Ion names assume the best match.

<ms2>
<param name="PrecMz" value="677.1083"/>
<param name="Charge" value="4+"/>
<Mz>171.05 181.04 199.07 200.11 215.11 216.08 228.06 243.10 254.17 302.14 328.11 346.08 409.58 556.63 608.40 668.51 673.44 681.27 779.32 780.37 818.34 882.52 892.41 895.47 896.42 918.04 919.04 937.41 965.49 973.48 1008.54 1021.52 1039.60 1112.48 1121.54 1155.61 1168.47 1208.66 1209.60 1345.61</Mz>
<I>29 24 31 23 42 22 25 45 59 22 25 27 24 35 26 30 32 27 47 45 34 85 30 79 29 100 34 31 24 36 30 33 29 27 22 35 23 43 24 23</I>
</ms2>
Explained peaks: none made
Candidate peptides: unidentified
Measured neutral mass: 2704.404 Da

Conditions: Source organism: Homo sapiens. Spectrometer: Orbitrap Fusion. Fragment masses are of low resolution, good to about 0.5 m/z.